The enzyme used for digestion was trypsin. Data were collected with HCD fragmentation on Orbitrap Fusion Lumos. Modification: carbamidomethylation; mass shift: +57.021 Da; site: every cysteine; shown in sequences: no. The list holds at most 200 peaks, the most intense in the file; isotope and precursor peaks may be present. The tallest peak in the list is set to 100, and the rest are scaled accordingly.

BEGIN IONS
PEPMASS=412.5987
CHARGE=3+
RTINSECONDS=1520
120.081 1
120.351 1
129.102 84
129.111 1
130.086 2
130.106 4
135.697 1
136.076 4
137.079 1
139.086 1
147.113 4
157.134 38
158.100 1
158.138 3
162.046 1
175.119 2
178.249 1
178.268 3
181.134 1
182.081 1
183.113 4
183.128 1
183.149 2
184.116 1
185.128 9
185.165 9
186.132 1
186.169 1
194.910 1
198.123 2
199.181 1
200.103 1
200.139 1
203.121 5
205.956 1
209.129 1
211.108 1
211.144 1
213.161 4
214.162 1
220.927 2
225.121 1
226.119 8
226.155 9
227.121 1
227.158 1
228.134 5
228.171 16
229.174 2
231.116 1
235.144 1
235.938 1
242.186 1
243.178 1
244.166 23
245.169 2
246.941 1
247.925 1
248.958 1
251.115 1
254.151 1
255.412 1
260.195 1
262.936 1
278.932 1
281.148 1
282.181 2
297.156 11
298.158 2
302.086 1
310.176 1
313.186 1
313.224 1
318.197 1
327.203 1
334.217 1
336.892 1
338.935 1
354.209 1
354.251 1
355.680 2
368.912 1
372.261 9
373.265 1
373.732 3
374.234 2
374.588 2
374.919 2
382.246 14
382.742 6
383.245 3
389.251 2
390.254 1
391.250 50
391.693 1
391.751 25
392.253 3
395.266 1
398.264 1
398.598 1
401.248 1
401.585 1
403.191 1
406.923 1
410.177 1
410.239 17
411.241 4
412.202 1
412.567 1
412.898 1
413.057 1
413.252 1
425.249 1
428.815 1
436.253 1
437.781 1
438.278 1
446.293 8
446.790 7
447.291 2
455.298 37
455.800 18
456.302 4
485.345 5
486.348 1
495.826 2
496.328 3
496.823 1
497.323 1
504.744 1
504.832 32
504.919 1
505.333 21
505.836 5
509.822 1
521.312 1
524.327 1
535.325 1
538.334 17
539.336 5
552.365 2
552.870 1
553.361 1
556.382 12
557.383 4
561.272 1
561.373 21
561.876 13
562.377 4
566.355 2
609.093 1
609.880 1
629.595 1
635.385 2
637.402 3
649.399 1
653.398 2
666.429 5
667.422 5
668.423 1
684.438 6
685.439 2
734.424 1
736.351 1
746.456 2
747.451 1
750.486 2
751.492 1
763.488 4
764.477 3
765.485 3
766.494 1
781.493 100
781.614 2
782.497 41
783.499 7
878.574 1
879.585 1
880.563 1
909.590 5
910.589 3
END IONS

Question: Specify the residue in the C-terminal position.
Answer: The residue is lysine (K).

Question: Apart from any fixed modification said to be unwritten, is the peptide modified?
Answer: Yes, record carbamylation on the N-terminus.

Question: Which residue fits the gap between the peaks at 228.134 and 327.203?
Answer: The two peaks differ by 99.069; this matches valine (V), residue mass 99.068.

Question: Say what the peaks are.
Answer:
y1 +K 147.113
y2 +P 244.166
y3 +K 372.261
y4 +I 485.345
y4^2 243.178
y5 +A 556.382
y6 +Q 684.438
y7 +P 781.493
y7^2 391.250
y8 +K 909.590
y9^2 +V 504.832
y9^3 336.892
y10^2 +L 561.373
y10^3 374.588
b2 +[Carbamyl]-AL 228.134
b3 +V 327.203
b4 +K 455.298
y1-H2O 129.102
y1-NH3 130.086
y2-H2O 226.155
y3-H2O 354.251
b5-NH3 535.325
b7-NH3 734.424
a2 200.139
precursor-NH3^3 406.923
internal AI-CO 157.134
internal AI 185.128
internal LV-CO 185.165
internal PQ-CO 198.123
internal QA 200.103
internal LV 213.161
internal PQ 226.119
internal VK 228.171
internal IK 242.186
internal PQA 297.156
internal QAI 313.186
internal AIK 313.224
internal PQAI 410.239
internal KPQA 425.249
internal PQAIK 538.334
internal PQAIKP 635.385
y1-H2O 13C 130.106
internal AI-CO 13C 158.138
internal AI 13C 186.132
internal LV-CO 13C 186.169
internal LV 13C 214.162
internal PQ 13C 227.121
y2-H2O 13C 227.158
internal VK 13C 229.174
y2 13C 245.169
internal PQA 13C 298.158
y3 13C 373.265
y10^3 13C 374.919
y7^2 13C 391.751
y7^2 13C2 392.253
internal PQAI 13C 411.241
b4 13C 456.302
y4 13C 486.348
y9^2 13C 505.333
y9^2 13C2 505.836
internal PQAIK 13C 539.336
y5 13C 557.383
y10^2 13C 561.876
y10^2 13C2 562.377
y6 13C 685.439
y7 13C 782.497
y7 13C2 783.499
y8 13C 910.589

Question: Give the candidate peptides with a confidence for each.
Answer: [Carbamyl]-ALVKPQAIKPK (0.90)